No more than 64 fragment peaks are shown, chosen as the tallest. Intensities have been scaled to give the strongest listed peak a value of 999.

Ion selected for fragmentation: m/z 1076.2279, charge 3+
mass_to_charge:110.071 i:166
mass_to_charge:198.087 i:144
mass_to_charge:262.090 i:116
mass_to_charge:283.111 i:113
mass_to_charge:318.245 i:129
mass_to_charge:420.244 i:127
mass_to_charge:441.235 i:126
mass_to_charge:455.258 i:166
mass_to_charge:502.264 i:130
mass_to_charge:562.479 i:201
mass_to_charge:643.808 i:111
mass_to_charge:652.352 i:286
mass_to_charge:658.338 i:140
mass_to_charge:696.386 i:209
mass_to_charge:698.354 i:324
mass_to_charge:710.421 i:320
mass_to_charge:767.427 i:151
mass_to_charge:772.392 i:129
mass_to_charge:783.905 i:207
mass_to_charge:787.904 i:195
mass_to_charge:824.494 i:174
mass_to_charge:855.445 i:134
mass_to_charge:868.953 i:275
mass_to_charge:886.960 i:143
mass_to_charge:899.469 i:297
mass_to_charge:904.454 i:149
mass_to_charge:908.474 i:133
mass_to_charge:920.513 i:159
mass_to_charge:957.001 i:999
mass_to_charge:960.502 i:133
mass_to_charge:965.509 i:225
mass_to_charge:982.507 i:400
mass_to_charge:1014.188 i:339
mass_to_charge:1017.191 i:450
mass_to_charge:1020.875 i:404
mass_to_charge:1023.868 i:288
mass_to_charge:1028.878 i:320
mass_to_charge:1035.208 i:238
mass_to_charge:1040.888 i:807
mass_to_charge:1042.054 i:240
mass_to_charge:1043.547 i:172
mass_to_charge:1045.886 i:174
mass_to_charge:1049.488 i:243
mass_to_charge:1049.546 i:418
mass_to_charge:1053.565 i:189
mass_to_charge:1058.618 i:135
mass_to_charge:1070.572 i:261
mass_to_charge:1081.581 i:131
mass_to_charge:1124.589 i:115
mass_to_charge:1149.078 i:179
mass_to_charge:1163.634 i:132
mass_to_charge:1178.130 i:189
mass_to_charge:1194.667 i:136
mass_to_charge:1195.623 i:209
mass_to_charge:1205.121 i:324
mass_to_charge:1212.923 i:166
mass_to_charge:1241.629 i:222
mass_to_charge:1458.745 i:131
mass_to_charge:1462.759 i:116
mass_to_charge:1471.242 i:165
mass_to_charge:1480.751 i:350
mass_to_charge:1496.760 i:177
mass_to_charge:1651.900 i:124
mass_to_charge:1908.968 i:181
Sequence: [+304.2071]-DLYANTVLSGGTTM[+15.9949]YPGIADRMQK[+304.2071], probability 75% / [+304.2071]-DLYANTVLSGGTTMYPGIADRM[+15.9949]QK[+304.2071], probability 15%
Same sequence; the site is what is uncertain.
Annotation (first sequence): b1+ (420.244); b3+ (696.386); y3+ (710.421); b4+ (767.427); b6+ (982.507); b7+ (1081.581); b8+ (1194.667)

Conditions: The material is from Homo sapiens. The sample: run type: fraction series; material: spinal cord tissue; extract: high-pH reversed-phase peptide fraction; fraction: 06. Protease: trypsin. Tandem mass spectra were obtained on Orbitrap Astral by means of HCD fragmentation.